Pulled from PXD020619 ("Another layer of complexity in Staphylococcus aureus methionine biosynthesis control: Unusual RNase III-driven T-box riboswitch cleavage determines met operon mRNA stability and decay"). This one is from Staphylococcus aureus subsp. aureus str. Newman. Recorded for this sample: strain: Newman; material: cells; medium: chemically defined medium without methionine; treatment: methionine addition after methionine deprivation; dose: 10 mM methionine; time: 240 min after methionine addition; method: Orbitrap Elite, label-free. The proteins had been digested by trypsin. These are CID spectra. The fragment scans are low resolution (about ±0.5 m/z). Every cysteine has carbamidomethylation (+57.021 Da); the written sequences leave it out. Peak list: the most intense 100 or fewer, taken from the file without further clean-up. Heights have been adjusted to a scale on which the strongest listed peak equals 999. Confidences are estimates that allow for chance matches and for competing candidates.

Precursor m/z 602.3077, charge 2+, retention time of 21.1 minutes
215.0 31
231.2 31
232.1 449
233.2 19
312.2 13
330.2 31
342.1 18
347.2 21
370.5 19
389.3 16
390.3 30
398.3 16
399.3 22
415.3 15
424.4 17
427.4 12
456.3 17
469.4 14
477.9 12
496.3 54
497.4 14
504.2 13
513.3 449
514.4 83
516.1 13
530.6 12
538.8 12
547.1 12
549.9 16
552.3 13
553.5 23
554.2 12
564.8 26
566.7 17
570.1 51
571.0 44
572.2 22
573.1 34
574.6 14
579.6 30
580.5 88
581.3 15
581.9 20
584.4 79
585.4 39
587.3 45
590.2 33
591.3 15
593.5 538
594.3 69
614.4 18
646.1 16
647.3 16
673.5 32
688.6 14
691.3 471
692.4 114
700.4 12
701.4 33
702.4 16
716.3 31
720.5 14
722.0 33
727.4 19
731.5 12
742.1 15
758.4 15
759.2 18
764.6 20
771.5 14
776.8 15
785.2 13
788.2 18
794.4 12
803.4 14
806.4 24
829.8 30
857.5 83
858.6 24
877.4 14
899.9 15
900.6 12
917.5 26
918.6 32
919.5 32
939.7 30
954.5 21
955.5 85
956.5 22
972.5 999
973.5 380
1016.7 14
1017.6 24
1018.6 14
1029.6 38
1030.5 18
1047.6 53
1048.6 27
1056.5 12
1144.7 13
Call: RGALDTSGVDGR
Reliability: 99%
Modifications: none
Molecular formula: C47H82N18O19
Calculated mass: 1202.6004 Da
Protein match: Small ribosomal subunit protein uS12 (rpsL, A6QEJ7)
Measured neutral mass: 1202.601 Da
Termini: one end was not made by the enzyme
Stretches of unproven order: G2-L4, G8-V9, G11-R12
Annotated peaks:
972.5  b10
593.5  parent-H2O++
691.3  y7
232.1  y2
513.3  b5
973.5  b10 isotope
692.4  y7 isotope
955.5  b10-NH3
514.4  b5 isotope
857.5  b9
496.3  b5-NH3
1047.6  y11
701.4  b7
590.2  y6
215.0  y2-NH3
330.2  y3-NH3
1048.6  y11 isotope
806.4  y8
858.6  b9 isotope
956.5  b10-NH3 isotope
954.5  b10-H2O
347.2  y3
702.4  b7 isotope
591.3  y6 isotope
497.4  b5-NH3 isotope